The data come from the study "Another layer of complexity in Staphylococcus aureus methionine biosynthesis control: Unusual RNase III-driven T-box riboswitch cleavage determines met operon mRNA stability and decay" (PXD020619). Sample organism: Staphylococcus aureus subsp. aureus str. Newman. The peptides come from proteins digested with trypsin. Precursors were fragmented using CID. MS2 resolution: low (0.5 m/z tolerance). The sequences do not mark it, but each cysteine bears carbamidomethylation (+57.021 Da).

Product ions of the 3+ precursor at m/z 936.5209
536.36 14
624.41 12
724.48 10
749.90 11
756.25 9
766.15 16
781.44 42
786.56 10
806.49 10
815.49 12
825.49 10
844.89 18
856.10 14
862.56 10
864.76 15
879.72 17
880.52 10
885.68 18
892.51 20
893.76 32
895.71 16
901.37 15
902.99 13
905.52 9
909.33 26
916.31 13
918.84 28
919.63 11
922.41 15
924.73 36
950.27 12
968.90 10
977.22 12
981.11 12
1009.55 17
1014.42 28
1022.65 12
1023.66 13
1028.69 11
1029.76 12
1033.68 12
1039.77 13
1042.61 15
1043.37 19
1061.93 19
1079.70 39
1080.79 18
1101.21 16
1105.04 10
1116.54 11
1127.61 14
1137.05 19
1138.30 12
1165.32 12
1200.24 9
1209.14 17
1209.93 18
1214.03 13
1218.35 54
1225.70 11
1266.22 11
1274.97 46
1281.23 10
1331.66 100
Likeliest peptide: ALDKDIVGSIEFLEVVGLQGSTYLLK (highly likely, 90%)
Mods: none; Theoretical neutral mass: 2806.5368 Da; Explained intensity: 41%; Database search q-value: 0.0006; Source protein: Conserved virulence factor B (cvfB, Q99U93); Taxon: Staphylococcus aureus; Observed mass: 2806.541 Da; Residues the ladder does not order: A1-E14, S21-T22
Peak annotations: 536.36: y(4), 724.48: y(6), 781.44: y(7), 909.33: y(8), 1022.65: y(9), 1079.70: y(10), 766.15: b(14)²⁺, 815.49: b(15)²⁺, 893.76: b(17)²⁺, 950.27: b(18)²⁺, 1042.61: b(20)²⁺, 1218.35: b(23)²⁺, 1274.97: b(24)²⁺, 1331.66: b(25)²⁺, 892.51: y(8)-NH3, 1080.79: y(10) M+1